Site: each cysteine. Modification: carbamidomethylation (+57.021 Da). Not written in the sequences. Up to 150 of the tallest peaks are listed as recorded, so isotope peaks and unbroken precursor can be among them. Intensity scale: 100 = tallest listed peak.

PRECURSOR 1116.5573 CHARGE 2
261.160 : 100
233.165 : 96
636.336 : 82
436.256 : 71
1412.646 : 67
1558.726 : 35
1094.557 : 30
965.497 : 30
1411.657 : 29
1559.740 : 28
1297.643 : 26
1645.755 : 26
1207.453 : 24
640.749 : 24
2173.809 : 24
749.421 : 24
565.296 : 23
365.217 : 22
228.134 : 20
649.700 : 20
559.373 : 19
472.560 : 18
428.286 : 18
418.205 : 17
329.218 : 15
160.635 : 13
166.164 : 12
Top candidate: LFVGGLSFDTTEESLAEAFAK - confident, 99%
PTMs: none | Chemical formula: C102H154N22O34 | Monoisotopic mass: 2231.0998 Da | Matched intensity: 64% | Backbone bonds with an ion: 10 of 20 | Residues whose order the peaks leave open: L1-F2, V3-L6, D9-E12, E13-S14, F19-K21
Assigned peaks: 261.160 is b2, 233.165 is a2, 636.336 is y6, 436.256 is y4, 1558.726 is y14, 965.497 is y9, 1411.657 is y13, 1559.740 is y14 iso1, 1645.755 is y15, 749.421 is y7, 565.296 is y5, 365.217 is y3, 228.134 is GGL internal

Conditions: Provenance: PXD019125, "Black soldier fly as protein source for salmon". The sample was obtained from Salmo salar. The sample: material: skin mucus; time: 7 weeks of feeding. Protease for the digest: trypsin. Spectra were recorded on Q Exactive using HCD fragmentation.